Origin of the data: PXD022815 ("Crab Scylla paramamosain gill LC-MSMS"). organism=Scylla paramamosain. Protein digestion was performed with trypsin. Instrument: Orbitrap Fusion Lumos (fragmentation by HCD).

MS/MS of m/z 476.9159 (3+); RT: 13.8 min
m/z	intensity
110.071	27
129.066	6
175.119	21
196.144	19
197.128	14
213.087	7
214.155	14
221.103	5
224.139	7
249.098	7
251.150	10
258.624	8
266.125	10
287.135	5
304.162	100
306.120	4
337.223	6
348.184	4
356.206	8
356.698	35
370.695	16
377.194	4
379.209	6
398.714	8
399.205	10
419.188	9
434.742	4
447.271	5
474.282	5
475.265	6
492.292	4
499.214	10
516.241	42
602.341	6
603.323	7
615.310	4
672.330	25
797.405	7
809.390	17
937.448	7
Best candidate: QILHQHGVPDER
Estimated confidence: firm, 99%
Other candidates: none
Monoisotopic mass: 1427.7270 Da
Bond coverage: 8 of 11
Measured neutral mass: 1427.726 Da
Cleavage: one end was not made by the enzyme
Order taken from the database: Q1-H4
Peak identities: Imm-H (110.071); y1 (175.119); int VP (197.128); int PD (213.087); a2 (214.155); b2-H2O (224.139); int LH (251.150); y4++ (258.624); int HQ (266.125); y2-NH3 (287.135); y2 (304.162); b3-H2O (337.223); b6-NH3++ (370.695); b6++ (379.209); b7-H2O++ (398.714); b7-NH3++ (399.205); y3 (419.188); b4-H2O (474.282); b4-NH3 (475.265); b4 (492.292); y4-NH3 (499.214); y4 (516.241); b5-H2O (602.341); b5-NH3 (603.323); y5 (615.310); y6 (672.330); b7-NH3 (797.405); y7 (809.390); y8 (937.448)